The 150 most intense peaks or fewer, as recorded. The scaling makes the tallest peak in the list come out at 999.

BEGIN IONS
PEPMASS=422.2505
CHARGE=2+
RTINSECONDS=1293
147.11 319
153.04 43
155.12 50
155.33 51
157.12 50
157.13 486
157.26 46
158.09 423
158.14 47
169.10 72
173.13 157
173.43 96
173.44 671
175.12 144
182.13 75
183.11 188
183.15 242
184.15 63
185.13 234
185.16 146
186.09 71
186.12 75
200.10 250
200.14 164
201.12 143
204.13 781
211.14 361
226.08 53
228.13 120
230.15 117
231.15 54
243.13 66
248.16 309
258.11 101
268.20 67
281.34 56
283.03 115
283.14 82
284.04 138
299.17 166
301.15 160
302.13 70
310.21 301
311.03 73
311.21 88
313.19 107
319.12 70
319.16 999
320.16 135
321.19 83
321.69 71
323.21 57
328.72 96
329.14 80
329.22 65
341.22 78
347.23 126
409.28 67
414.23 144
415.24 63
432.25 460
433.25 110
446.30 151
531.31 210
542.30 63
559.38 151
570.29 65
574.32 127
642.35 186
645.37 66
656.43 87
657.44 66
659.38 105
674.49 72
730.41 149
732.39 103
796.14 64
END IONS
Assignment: LAQVLN[Deamidated]GK [0.99]
Modifications: deamidation on N6; Chemical formula: C37H66N10O12; Precursor error: +0.3 ppm; Bonds covered: 7 of 7; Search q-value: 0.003; Protein: Membrane protein (CD630_00290, Q18CB1); Residues: 259-266; Protein's organism: Clostridioides difficile; Measured neutral mass: 842.486 Da; Residues the ladder does not order: none
Identified fragments: y1 (147.11) | a2 (157.13) | a2 isotope (158.14) | b2 (185.13) | y2-H2O (186.12) | y2 (204.13) | internal AQV (299.17) | y3-H2O (301.15) | y3-NH3 (302.13) | b3 (313.19) | y3 (319.16) | y3 isotope (320.16) | internal QVL (341.22) | y4-H2O (414.23) | y4-H2O isotope (415.24) | y4 (432.25) | y4 isotope (433.25) | y5 (531.31) | y6-NH3 (642.35) | y6 (659.38) | y7 (730.41)

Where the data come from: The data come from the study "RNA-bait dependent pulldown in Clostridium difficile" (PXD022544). The biological source of the sample is Clostridioides difficile 630. Bait RNAs coupled to adaptor-biotin streptavidin Dynabeads M-270; lysate applied, washed, eluted with LDS sample buffer; LC-MS/MS on Orbitrap Fusion. Recorded for this sample: strain: 630; material: cell lysate; extract: RNA-bait pull-down eluate (streptavidin beads). Peptides were produced with trypsin as the protease. Which instrument and fragmentation? Orbitrap Fusion and HCD.